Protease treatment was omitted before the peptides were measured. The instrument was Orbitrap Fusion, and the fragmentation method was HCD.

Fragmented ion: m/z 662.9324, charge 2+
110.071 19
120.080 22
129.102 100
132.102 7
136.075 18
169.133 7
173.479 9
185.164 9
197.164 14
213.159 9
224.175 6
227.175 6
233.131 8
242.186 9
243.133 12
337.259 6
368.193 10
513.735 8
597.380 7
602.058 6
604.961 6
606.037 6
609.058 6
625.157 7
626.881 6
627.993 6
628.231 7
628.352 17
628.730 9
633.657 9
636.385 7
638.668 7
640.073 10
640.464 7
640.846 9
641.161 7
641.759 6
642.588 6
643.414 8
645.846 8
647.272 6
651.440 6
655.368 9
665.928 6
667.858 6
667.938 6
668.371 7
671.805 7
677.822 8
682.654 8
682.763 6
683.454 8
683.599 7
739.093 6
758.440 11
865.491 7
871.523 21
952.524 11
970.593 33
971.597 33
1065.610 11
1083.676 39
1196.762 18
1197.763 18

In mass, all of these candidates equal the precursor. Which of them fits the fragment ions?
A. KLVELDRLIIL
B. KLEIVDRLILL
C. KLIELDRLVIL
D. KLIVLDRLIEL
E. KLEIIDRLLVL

Candidate D. The counts of b and y ions that match are 5 for A, 5 for B, 6 for C, 9 for D and 5 for E.

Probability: 99%
Peak identities:
- 132.102: y(1) +L
- 643.414: y(5)
- 758.440: y(6) +D
- 871.523: y(7) +L
- 970.593: y(8) +V
- 1083.676: y(9) +I
- 1196.762: y(10) +L
- 242.186: b(2) +KL
- 597.380: b(10)^2+
- 243.133: y(2)-18
- 224.175: b(2)-18
- 337.259: b(3)-18
- 971.597: y(8) isotope
- 1197.763: y(10) isotope